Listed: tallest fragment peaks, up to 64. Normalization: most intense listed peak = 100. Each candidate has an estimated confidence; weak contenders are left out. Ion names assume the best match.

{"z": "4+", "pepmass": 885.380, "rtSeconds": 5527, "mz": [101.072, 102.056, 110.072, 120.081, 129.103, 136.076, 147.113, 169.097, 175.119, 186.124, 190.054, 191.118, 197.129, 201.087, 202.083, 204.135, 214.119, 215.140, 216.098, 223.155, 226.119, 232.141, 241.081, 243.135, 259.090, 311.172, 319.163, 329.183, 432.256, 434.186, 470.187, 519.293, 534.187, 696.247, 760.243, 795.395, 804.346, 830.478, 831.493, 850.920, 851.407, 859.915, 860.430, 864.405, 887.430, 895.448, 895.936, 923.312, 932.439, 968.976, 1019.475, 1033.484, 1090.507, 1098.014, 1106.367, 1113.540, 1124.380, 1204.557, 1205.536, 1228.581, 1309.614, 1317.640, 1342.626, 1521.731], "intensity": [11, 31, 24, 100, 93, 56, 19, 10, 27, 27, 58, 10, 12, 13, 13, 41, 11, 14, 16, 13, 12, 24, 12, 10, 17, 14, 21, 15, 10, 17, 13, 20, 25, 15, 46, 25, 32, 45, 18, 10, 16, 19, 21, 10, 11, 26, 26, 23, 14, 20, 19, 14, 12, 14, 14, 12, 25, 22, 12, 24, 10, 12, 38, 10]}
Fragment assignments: 147.113 y1, 204.135 y2, 319.163 y3, 434.186 y4, 804.346 y7, 932.439 y8, 1019.475 y9, 1090.507 y10, 1204.557 y11, 1317.640 y12, 795.395 y15^2, 859.915 y16^2, 895.448 y17^2, 968.976 y18^2, 1033.484 y19^2, 1098.014 y20^2, 129.103 y1-H2O, 186.124 y2-H2O, 850.920 y16-H2O^2, 851.407 y16-NH3^2, 101.072 immonium Q, 102.056 immonium E, 120.081 immonium F, 136.076 immonium Y
Matches:
* TMEDM[+15.9949]NEYSNIEEFAEGSKINASKNQQDDGK | low
* TM[+15.9949]EDMNEYSNIEEFAEGSKINASKNQQDDGK | very low

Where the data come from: Organism: Homo sapiens. For these spectra the fragmentation method was HCD.